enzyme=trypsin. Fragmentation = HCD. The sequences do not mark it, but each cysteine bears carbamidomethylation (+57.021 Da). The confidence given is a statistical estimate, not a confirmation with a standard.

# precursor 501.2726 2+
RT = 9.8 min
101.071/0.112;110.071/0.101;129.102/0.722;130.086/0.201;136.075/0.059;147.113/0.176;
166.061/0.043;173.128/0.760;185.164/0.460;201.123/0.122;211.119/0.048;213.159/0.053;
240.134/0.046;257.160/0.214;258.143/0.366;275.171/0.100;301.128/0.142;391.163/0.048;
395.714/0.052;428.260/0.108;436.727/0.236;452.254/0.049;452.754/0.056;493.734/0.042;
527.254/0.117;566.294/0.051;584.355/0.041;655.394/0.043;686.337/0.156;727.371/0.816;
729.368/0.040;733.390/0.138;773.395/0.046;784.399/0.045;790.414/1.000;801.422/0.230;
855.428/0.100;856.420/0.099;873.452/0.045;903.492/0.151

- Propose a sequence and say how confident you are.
  1. TVARPSDQK (near certain, 99%)

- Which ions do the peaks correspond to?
  147.113 -> y1 | 275.171 -> y2 | 801.422 -> y7 | 201.123 -> b2 | 428.260 -> b4 | 727.371 -> b7 | 855.428 -> b8 | 129.102 -> y1-18 | 130.086 -> y1-17 | 257.160 -> y2-18 | 258.143 -> y2-17 | 784.399 -> y7-17 | 173.128 -> a2 | 101.071 -> immonium Q

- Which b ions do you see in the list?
  b2, b4, b7 and b8.

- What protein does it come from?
  Large ribosomal subunit protein uL6 (rplF, P46898), residues 52 to 60.

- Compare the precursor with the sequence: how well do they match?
  A theoretical m/z of 501.2724 puts the error at +0.5 ppm.